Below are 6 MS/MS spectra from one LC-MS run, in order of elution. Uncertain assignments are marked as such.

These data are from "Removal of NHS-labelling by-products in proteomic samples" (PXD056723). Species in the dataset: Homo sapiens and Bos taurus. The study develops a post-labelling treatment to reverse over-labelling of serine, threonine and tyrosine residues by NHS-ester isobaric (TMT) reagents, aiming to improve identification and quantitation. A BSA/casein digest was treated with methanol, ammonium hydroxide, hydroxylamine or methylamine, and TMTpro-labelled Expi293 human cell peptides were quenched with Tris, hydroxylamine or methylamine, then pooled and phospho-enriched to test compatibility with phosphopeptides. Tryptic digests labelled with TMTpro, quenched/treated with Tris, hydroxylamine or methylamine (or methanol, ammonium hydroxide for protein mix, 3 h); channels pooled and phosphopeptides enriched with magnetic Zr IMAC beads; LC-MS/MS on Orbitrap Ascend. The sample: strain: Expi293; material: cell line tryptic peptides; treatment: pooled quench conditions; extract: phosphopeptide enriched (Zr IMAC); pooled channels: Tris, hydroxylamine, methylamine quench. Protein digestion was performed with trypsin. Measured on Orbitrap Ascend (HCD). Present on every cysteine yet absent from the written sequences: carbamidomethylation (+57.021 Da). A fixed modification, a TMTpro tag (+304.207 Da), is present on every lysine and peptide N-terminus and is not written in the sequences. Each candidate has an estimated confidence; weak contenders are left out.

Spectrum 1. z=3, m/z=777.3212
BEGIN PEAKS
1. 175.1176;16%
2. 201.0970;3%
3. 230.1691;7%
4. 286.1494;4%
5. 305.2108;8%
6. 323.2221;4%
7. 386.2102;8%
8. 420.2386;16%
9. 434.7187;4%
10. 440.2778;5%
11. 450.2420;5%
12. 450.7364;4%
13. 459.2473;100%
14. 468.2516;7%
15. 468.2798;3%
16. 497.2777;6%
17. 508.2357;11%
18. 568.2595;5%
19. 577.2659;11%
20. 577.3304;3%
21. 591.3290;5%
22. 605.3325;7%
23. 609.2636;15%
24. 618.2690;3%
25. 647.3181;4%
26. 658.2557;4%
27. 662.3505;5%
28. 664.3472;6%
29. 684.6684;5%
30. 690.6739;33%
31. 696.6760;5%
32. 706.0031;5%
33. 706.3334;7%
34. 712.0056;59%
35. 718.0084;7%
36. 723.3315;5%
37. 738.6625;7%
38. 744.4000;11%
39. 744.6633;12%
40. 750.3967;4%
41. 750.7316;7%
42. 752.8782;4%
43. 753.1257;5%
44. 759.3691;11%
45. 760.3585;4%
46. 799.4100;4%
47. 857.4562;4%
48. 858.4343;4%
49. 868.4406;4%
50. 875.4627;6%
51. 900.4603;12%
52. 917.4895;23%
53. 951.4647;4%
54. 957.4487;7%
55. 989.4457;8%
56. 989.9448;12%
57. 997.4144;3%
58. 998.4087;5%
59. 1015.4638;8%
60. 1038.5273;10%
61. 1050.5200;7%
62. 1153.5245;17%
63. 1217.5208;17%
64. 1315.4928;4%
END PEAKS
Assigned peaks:
| m/z | ion |
|---|---|
| 175.12 | y1 +R |
| 1015.46 | y8 |
| 508.24 | y8(2+) |
| 605.33 | b2 +YH |
| 662.35 | b3 +G |
| 799.41 | b4 +H |
| 1315.49 | b8 |
| 658.26 | b8(2+) |
| 664.35 | y5-H3PO4 |
| 917.49 | y8-H3PO4 |
| 459.25 | y8-H3PO4(2+) |
| 434.72 | b5-H2O(2+) |
| 1217.52 | b8-H3PO4 |
| 609.26 | b8-H3PO4(2+) |
| 440.28 | a1 |
| 744.66 | prec-H3PO4(3+) |
| 305.21 | whole tag |
Putative peptide: YHGHSM[Oxidation]S[Phospho]DPGVS[Phospho]YRTR
Chance of being right: 0.50
Alternative assignments: YHGHSM[Oxidation]S[Phospho]DPGVSYRT[Phospho]R (0.30); YHGHS[Phospho]M[Oxidation]SDPGVS[Phospho]YRTR (0.05)
Too few site-determining ions to place the modification firmly.

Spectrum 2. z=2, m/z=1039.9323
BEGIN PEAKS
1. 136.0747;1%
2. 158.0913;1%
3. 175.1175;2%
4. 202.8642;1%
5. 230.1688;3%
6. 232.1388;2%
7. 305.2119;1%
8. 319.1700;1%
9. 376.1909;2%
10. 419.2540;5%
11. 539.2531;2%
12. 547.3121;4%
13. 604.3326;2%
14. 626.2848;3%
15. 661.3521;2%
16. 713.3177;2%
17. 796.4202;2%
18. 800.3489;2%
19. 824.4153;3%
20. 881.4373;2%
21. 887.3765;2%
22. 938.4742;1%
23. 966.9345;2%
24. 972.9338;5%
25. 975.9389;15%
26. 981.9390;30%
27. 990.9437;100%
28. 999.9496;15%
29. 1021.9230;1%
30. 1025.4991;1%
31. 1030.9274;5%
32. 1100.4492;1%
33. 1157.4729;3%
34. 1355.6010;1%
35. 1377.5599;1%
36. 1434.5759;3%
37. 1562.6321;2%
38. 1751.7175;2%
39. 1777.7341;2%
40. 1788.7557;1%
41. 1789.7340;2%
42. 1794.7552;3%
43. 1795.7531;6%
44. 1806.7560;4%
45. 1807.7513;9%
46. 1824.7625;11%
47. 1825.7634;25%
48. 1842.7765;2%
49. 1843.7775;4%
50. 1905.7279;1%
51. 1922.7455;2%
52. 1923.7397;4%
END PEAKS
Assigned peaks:
| m/z | ion |
|---|---|
| 175.12 | y1 +R |
| 232.14 | y2 +G |
| 319.17 | y3 +S |
| 376.19 | y4 +G |
| 539.25 | y5 +Y |
| 626.28 | y6 +S |
| 713.32 | y7 +S |
| 800.35 | y8 +S |
| 887.38 | y9 +S |
| 419.25 | b1 +N |
| 547.31 | b2 +Q |
| 604.33 | b3 +G |
| 661.35 | b4 +G |
| 824.42 | b5 +Y |
| 881.44 | b6 +G |
| 158.09 | y1-NH3 |
| 1100.45 | y12-H3PO4 |
| 1157.47 | y13-H3PO4 |
| 1377.56 | y15-H3PO4 |
| 1434.58 | y16-H3PO4 |
| 1562.63 | y17-H3PO4 |
| 1355.60 | b12-H3PO4 |
| 1806.76 | b17-H3PO4 |
| 796.42 | a5 |
| 990.94 | prec-H3PO4(2+) |
| 1030.93 | prec-H2O(2+) |
| 136.07 | immonium Y |
| 305.21 | whole tag |
Putative peptide: NQGGYGGSS[Phospho]SSSSYGSGR
Chance of being right: 0.80
Alternative assignments: NQGGYGGS[Phospho]SSSSSYGSGR (0.10)
Too few site-determining ions to place the modification firmly.

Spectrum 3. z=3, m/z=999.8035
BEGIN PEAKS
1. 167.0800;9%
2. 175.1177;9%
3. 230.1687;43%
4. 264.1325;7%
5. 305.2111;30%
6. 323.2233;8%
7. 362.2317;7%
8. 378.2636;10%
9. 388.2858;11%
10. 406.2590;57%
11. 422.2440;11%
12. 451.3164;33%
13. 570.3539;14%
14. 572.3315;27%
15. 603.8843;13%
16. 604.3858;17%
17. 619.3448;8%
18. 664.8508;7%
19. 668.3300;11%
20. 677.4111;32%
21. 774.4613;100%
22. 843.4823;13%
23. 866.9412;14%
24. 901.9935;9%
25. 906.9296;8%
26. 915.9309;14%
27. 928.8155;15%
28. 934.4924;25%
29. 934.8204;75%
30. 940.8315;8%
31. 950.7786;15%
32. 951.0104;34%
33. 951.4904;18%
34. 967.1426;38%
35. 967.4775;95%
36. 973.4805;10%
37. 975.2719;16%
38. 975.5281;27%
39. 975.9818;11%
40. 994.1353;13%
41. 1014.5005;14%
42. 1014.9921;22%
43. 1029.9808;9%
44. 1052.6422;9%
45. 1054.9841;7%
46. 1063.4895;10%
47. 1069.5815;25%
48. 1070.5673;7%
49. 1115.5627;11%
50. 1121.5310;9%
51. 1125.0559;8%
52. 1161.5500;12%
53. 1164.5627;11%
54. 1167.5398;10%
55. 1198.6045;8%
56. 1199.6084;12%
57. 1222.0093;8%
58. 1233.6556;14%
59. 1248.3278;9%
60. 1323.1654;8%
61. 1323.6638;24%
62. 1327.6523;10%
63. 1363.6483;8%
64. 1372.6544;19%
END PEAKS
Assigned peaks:
| m/z | ion |
|---|---|
| 451.32 | y1 +K |
| 677.41 | y3 +PE |
| 774.46 | y4 +P |
| 1167.54 | y7 +PES[Phospho] |
| 1164.56 | y14(2+) |
| 406.26 | b1 +T |
| 664.85 | b6(2+) |
| 915.93 | b10(2+) |
| 843.48 | y5-H3PO4 |
| 422.24 | y5-H3PO4(2+) |
| 1069.58 | y7-H3PO4 |
| 1327.65 | y9-H3PO4 |
| 1115.56 | y14-H3PO4(2+) |
| 572.33 | b3-H3PO4 |
| 866.94 | b10-H3PO4(2+) |
| 906.93 | b10-H2O(2+) |
| 1063.49 | b13-H3PO4(2+) |
| 378.26 | a1 |
| 967.14 | prec-H3PO4(3+) |
| 994.14 | prec-NH3(3+) |
| 305.21 | whole tag |
| 967.48 | prec-H3PO4(3+)+i |
Putative peptide: TPS[Phospho]PKEEDEEPES[Phospho]PPEK
Chance of being right: 0.99
Calculated monoisotopic mass: 2996.4126 Da

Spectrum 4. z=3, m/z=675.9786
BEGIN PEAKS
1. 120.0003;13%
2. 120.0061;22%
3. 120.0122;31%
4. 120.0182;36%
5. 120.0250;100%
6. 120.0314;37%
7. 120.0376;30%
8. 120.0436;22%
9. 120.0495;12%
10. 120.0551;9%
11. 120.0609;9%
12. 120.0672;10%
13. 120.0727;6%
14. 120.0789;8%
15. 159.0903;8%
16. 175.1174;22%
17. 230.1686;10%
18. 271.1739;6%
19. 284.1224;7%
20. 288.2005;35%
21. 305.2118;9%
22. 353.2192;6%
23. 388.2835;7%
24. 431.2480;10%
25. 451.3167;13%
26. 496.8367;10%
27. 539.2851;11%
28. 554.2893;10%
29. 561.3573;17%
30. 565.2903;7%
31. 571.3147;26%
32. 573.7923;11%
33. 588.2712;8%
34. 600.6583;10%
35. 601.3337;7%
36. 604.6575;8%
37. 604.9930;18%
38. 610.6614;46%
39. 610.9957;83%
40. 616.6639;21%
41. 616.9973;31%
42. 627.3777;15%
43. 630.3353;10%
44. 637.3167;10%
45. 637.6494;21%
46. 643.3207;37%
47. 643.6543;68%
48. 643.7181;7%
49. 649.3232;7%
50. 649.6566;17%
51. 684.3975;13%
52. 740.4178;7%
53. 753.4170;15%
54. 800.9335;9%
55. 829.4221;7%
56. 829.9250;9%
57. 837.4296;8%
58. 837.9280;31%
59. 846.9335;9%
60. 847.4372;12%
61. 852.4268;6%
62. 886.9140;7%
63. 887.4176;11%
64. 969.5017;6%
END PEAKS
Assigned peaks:
| m/z | ion |
|---|---|
| 175.12 | y1 +R |
| 288.20 | y2 +L |
| 571.31 | y5 +PGE |
| 684.40 | y6 +L |
| 353.22 | b3(2+) +LMR |
| 588.27 | b7(2+) |
| 271.17 | y2-NH3 |
| 554.29 | y5-NH3 |
| 753.42 | y7-H3PO4 |
| 431.25 | b5-H3PO4(2+) |
| 539.29 | b7-H3PO4(2+) |
| 643.32 | prec-H3PO4(3+) |
| 305.21 | whole tag |
| 643.65 | prec-H3PO4(3+)+i |
Putative peptide: LMRSS[Phospho]TDS[Phospho]LPGELR
Chance of being right: 0.60
Alternative assignments: LMRS[Phospho]STDS[Phospho]LPGELR (0.35)
Too few site-determining ions to place the modification firmly.

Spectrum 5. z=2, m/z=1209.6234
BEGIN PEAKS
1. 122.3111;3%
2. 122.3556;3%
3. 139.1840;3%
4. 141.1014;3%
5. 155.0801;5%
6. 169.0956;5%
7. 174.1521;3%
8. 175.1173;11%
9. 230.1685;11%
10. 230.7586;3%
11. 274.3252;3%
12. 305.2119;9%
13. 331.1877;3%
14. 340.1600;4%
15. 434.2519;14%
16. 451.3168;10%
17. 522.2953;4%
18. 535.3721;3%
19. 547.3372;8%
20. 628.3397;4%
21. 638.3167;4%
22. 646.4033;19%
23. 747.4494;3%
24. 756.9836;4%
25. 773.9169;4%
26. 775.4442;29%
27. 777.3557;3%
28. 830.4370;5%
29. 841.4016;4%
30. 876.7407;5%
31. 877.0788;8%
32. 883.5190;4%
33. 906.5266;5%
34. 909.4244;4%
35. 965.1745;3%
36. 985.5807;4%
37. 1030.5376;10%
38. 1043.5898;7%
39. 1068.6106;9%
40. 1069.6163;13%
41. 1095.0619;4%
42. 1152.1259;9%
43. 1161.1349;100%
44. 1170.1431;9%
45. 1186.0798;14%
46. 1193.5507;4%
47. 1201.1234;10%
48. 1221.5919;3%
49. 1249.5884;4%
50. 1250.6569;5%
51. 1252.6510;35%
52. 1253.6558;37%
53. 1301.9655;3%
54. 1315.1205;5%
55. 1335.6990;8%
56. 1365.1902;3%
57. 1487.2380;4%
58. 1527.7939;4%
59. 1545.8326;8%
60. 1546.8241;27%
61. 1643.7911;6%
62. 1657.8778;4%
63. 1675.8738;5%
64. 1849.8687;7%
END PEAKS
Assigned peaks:
| m/z | ion |
|---|---|
| 175.12 | y1 +R |
| 1252.65 | y12 |
| 1643.79 | y15 +PLT[Phospho] |
| 434.25 | b1 +E |
| 547.34 | b2 +L |
| 646.40 | b3 +V |
| 775.44 | b4 +E |
| 985.58 | b6 +PL |
| 1335.70 | y13-H3PO4 |
| 1545.83 | y15-H3PO4 |
| 1068.61 | b7-H3PO4 |
| 747.45 | a4 |
| 340.16 | internal PNQ |
| 305.21 | whole tag |
| 1253.66 | y12+i |
Putative peptide: ELVEPLT[Phospho]PSGEAPNQALLR
Chance of being right: 0.90
Calculated monoisotopic mass: 2417.2528 Da

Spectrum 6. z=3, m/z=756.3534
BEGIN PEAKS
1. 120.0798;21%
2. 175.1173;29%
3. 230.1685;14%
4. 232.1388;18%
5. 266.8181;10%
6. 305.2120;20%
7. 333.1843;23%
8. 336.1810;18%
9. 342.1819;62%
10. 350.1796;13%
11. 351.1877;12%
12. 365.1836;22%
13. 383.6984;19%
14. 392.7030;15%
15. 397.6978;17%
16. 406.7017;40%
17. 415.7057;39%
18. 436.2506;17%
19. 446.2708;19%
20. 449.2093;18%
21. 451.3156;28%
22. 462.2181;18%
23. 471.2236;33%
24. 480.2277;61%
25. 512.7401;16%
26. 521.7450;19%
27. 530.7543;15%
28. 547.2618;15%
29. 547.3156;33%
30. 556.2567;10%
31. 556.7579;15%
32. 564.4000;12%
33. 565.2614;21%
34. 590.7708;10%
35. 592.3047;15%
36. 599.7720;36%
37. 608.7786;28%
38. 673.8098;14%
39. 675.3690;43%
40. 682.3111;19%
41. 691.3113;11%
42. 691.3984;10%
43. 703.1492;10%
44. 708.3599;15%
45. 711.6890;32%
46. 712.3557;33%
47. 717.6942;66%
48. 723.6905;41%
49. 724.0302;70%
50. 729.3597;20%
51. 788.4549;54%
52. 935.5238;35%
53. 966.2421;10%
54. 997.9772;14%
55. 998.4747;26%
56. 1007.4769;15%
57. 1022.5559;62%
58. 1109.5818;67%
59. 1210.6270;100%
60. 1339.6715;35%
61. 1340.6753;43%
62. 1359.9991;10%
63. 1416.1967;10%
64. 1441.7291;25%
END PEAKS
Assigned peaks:
| m/z | ion |
|---|---|
| 175.12 | y1 +R |
| 232.14 | y2 +G |
| 333.18 | y3 +T |
| 446.27 | y4 +L |
| 547.32 | y5 +T |
| 675.37 | y6 +Q |
| 788.45 | y7 +L |
| 935.52 | y8 +F |
| 1022.56 | y9 +S |
| 1109.58 | y10 +S |
| 1210.63 | y11 +T |
| 1339.67 | y12 +E |
| 436.25 | b1 +M |
| 712.36 | y13-NH3(2+) |
| 592.30 | b3-H3PO4 |
| 729.36 | b4-H3PO4 |
| 365.18 | b4-H3PO4(2+) |
| 415.71 | b5-H3PO4(2+) |
| 480.23 | b6-H3PO4(2+) |
| 530.75 | b7-H3PO4(2+) |
| 691.31 | b10-H3PO4(2+) |
| 997.98 | b16-H3PO4(2+) |
| 723.69 | prec-H3PO4(3+) |
| 120.08 | immonium F |
| 305.21 | whole tag |
| 724.03 | prec-H3PO4(3+)+i |
| 998.47 | b16-H3PO4(2+)+i |
| 1340.68 | y12+i |
Putative peptide: MS[Phospho]SHTETSSFLQTLTGR
Chance of being right: 0.60
Alternative assignments: MSS[Phospho]HTETSSFLQTLTGR (0.40)
Too few site-determining ions to place the modification firmly.